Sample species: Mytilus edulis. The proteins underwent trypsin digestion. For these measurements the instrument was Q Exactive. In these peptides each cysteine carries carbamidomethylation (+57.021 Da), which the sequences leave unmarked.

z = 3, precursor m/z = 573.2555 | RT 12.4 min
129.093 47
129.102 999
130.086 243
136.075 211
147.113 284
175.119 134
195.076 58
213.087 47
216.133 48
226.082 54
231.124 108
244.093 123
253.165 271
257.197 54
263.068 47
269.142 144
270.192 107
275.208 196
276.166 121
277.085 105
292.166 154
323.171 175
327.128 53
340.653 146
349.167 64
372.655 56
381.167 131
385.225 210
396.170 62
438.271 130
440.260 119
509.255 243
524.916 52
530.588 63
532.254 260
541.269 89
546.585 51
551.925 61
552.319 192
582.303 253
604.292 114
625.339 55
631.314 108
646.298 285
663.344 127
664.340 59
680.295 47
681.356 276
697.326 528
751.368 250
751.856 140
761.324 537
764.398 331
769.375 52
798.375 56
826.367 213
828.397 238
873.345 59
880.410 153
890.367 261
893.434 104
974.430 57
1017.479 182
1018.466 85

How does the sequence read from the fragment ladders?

The precursor at m/z 573.2555 with charge 3+ has a neutral mass of 1716.745 Da.

Series: y; read from: C-terminus; start: water plus a proton (19.018):
y1 147.113: +128.095 = K
y2 275.208: +128.095 = K
y3 438.271: +163.063 = Y
y4 552.319: +114.048 = N
y5 681.356: +129.037 = E
y6 828.397: +147.041 = M(+15.99)
From the end of the y ladder to the whole peptide (MH+): 889.35 = a gap, left open

b ions: N-terminus first, starting mass one proton (1.007):
b2 270.192: +269.185 = a mass that would fit L/I + R
b4 532.254: +262.062 = a mass that would fit D + M(+15.99), or M + M
b5 646.298: +114.044 = N
b6 761.324: +115.026 = D
b7 890.367: +129.043 = E

The steps fix [269.185 Da][262.062 Da]NDEM(+15.99)ENYKK, where a mass stands for residues that they leave open.

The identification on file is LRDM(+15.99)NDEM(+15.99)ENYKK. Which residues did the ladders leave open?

269.185 = LR (calculated 269.185)
262.062 = DM(+15.99) (calculated 262.062)
Total: 1716.745 Da calculated, 1716.745 Da from the precursor.

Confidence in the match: very strong, 99%
Explained peaks:
mz,ion
147.113,y1+
275.208,y2+
438.271,y3+
552.319,y4+
681.356,y5+
828.397,y6+
270.192,b2+
532.254,b4+
646.298,b5+
761.324,b6+
381.167,b6++
890.367,b7+
129.102,y1-H2O+
130.086,y1-NH3+
257.197,y2-H2O+
663.344,y5-H2O+
764.398,y6-CH4SO+
893.434,y7-CH4SO+
253.165,b2-NH3+
582.303,b5-CH4SO+
697.326,b6-CH4SO+
372.655,b6-NH3++
826.367,b7-CH4SO+
873.345,b7-NH3+
551.925,precursor-CH4SO+++
226.082,int EN-H2O
244.093,int EN
263.068,int DM(+15.99)
277.085,int EM(+15.99)
292.166,int YK
136.075,imm. Y